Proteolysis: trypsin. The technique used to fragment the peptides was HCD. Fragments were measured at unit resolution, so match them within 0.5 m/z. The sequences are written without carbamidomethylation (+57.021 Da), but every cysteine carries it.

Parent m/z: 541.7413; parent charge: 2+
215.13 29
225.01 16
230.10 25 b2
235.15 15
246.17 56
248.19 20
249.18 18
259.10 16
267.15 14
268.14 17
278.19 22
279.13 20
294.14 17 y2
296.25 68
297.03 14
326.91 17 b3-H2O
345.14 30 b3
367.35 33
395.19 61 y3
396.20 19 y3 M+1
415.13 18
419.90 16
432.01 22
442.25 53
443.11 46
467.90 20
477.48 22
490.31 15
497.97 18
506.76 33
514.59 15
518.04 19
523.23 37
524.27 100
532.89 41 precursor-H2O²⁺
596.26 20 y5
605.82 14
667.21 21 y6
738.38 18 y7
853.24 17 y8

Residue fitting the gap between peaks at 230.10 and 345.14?
Spacing 115.04 -> aspartate (D), residue mass 115.03.

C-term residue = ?
That is lysine (K).

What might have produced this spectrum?
DNDAASNTFK, confident, 99%

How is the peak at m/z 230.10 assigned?
Peak m/z 230.10 -> b2: the first 2 residues (DN), charge 1+.

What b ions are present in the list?
b2 and b3.

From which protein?
Plipastatin synthase subunit B (ppsB, P39846), residues 2298 to 2307.